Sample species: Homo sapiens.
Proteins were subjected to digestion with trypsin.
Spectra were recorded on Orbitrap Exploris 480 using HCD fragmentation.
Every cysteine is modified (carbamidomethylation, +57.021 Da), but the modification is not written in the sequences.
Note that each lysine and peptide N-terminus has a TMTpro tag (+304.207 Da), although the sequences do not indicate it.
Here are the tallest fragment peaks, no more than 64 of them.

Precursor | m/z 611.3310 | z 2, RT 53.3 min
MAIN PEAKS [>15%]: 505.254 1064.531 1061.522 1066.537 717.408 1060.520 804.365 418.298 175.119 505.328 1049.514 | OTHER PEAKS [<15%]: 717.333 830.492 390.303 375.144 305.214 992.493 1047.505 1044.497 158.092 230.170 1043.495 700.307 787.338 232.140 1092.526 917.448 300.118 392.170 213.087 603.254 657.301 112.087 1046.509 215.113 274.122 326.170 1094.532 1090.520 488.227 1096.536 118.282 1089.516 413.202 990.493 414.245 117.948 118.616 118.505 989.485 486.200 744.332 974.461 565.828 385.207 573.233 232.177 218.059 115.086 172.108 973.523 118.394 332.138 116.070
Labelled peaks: {"y1+": 175.119, "y2+": 232.140, "y3+": 392.170, "y4+": 505.254, "y6+": 717.333, "y7+": 804.365, "b1+": 418.298, "b2+": 505.328, "b4+": 717.408, "b5+": 830.492, "y1-NH3+": 158.092, "y2-NH3+": 215.113, "y3-NH3+": 375.144, "y4-NH3+": 488.227, "y5-NH3+": 603.254, "y6-NH3+": 700.307, "y7-NH3+": 787.338, "a1+": 390.303, "internal-PD": 213.087, "internal-CG": 218.059, "internal-LC": 274.122, "internal-SPD": 300.118, "internal-PDL": 326.170, "internal-SPDL": 413.202, "internal-PDLC": 486.200, "R-NH3 immonium": 112.087, "intact tag": 305.214}
Best match: ISPDLCGR [99%]
PTMs: only the fixed ones
Matched intensity: 47%
From protein: Fibrillin-1 (FBN1, P35555)
Measured neutral mass: 1220.647 Da